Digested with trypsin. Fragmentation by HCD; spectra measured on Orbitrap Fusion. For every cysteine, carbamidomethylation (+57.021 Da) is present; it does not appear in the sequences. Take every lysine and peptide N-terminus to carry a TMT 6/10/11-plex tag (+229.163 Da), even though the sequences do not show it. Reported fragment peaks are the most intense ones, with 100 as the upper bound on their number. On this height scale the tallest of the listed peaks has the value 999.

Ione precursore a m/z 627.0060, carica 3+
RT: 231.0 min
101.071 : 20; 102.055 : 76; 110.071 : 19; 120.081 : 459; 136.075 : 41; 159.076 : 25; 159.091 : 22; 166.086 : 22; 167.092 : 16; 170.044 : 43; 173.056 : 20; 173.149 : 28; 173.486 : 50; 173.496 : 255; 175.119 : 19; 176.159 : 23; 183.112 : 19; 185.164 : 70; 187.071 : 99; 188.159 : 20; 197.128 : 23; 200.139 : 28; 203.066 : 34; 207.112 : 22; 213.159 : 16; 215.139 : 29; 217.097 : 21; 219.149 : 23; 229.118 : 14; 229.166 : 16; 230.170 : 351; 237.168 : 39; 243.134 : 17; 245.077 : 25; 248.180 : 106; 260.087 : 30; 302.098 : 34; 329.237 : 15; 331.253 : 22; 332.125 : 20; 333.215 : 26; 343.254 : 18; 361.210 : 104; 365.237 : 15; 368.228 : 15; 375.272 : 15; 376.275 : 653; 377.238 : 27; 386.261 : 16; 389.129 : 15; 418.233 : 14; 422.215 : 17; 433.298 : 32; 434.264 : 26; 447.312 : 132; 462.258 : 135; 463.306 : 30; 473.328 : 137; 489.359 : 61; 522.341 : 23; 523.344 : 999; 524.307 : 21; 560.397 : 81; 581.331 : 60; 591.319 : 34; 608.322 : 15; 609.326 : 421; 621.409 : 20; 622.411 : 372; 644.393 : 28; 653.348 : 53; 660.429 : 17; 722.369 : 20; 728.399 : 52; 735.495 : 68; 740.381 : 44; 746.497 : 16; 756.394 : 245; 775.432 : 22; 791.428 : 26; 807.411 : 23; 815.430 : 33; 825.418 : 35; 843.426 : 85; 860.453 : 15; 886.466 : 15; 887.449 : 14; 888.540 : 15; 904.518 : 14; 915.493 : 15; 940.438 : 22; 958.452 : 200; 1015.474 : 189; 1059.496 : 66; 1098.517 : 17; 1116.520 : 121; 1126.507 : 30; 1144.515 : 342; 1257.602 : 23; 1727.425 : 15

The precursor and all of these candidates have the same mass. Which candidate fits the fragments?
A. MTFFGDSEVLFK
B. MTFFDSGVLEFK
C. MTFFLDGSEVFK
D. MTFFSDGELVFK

Candidate D. Matched b and y ion counts: 9 for A, 8 for B, 8 for C and 13 for D.

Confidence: 99%
Interpreted peaks: 102.055 [E immonium]; 120.081 [F immonium]; 159.076 [int(GE-CO)]; 173.056 [int(DG)]; 185.164 [int(LV-CO)]; 187.071 [int(GE)]; 203.066 [int(SD)]; 213.159 [int(LV)]; 215.139 [int(EL-CO)]; 230.170 [intact tag]; 243.134 [int(EL)]; 260.087 [int(SDG)]; 302.098 [int(DGE)]; 333.215 [a1]; 361.210 [b1]; 376.275 [y1]; 389.129 [int(SDGE)]; 434.264 [a2]; 462.258 [b2]; 523.344 [y2]; 581.331 [a3]; 591.319 [b3-H2O]; 609.326 [b3]; 622.411 [y3]; 728.399 [a4]; 735.495 [y4]; 756.394 [b4]; 815.430 [a5]; 825.418 [b5-H2O]; 843.426 [b5]; 940.438 [b6-H2O]; 958.452 [b6]; 1015.474 [b7]; 1116.520 [a8]; 1126.507 [b8-H2O]; 1144.515 [b8]; 1257.602 [b9]